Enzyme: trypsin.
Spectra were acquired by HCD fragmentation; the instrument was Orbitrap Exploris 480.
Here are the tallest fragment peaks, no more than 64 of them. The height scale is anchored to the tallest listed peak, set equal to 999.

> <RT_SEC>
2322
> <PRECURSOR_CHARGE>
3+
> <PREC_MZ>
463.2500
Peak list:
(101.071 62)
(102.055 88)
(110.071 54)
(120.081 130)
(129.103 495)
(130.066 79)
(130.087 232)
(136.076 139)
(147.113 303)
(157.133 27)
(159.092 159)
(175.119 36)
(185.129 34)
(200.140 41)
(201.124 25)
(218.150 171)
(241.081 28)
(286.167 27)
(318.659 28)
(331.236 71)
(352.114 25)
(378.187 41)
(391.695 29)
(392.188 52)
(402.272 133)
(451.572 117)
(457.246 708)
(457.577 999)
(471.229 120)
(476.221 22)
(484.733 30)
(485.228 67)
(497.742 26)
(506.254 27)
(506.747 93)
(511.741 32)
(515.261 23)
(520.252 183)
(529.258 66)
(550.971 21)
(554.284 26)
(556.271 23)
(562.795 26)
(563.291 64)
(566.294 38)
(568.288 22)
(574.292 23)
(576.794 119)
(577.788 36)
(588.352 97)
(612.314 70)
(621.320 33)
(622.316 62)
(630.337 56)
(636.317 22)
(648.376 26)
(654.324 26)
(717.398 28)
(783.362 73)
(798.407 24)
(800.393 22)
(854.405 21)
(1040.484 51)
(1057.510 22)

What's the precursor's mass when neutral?
Neutral mass = 3 × (m/z − 1.00728) = 1386.728 Da.

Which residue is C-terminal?
K = lysine.

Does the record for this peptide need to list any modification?
The answer is no.

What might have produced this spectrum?
QKREEEWALAK 99%

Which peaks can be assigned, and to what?
- 101.07: a1
- 102.06: imm(E)
- 120.08: b2-H2O++
- 129.10: y1-H2O
- 130.09: y1-NH3
- 147.11: y1
- 157.13: internal-AL-CO
- 159.09: imm(W)
- 185.13: internal-AL
- 200.14: y2-H2O
- 201.12: y2-NH3
- 218.15: y2
- 286.17: y5-NH3++
- 331.24: y3
- 391.70: b6-H2O++
- 392.19: b6-NH3++
- 402.27: y4
- 457.25: precursor-H2O+++
- 457.58: precursor-NH3+++
- 484.73: b7-H2O++
- 485.23: b7-NH3++
- 520.25: b8-H2O++
- 529.26: b8++
- 566.29: y9++
- 576.79: b9-H2O++
- 588.35: y5
- 612.31: b10-H2O++
- 621.32: b10++
- 630.34: y10++
- 654.32: b5-NH3
- 717.40: y6
- 783.36: b6-NH3
- 800.39: b6
- 1040.48: b8-NH3
- 1057.51: b8